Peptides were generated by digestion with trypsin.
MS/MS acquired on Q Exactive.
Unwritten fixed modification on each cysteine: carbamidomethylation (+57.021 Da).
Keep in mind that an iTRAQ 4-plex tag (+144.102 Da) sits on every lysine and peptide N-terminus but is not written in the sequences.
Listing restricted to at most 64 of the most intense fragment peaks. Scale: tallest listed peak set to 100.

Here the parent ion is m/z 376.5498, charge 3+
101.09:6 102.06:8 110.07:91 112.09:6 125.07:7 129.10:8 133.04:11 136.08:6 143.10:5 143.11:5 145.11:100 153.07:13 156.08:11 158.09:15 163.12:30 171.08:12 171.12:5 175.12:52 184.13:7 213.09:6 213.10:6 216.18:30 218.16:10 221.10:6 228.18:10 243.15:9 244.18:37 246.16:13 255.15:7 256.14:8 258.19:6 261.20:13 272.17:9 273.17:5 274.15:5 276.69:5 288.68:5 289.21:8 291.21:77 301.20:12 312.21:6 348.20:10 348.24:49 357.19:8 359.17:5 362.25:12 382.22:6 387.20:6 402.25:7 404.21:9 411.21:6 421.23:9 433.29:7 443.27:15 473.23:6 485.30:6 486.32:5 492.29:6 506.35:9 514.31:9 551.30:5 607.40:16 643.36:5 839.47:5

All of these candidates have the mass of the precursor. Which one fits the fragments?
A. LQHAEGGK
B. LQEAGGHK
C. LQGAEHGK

C
Compare the matched b and y ions: 3 for A, 5 for B and 8 for C.

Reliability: 0.98
Marked peaks: 145.11 -> intact tag, 110.07 -> Imm-H, 291.21 -> y1, 348.24 -> y2, 443.27 -> b3, 243.15 -> y3 2+, 514.31 -> b4, 102.06 -> Imm-E, 258.19 -> b1, 485.30 -> y3, 643.36 -> b5, 486.32 -> a4